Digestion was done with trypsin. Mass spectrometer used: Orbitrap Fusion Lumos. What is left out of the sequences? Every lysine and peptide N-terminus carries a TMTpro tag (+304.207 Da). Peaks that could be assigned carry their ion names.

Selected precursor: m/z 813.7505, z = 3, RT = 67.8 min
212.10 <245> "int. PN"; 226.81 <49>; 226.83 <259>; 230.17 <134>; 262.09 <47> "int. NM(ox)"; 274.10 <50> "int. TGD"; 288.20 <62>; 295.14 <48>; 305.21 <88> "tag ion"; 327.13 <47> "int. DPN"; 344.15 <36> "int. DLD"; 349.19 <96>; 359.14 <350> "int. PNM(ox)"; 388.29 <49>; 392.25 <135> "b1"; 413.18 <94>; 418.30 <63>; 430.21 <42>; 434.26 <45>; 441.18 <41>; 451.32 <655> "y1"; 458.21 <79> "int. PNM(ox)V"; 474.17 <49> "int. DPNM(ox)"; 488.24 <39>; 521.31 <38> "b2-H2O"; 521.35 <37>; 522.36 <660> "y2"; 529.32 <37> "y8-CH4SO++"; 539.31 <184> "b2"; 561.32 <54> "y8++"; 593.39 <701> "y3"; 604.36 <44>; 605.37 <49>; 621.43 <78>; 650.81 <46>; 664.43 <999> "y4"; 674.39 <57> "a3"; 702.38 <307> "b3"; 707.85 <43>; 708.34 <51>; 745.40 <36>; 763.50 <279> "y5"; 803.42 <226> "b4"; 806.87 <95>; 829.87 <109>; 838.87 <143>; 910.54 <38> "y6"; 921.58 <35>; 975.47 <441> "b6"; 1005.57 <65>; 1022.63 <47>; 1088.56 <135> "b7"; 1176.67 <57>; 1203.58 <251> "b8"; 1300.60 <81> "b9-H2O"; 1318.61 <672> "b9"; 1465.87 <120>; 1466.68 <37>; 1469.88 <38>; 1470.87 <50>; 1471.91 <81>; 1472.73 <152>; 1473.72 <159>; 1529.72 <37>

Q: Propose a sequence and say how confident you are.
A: SFYTGDLDDPNM(ox)VAAAK
Chance of being right: 99%

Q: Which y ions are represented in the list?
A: y1, y2, y3, y4, y5, y6 and y8.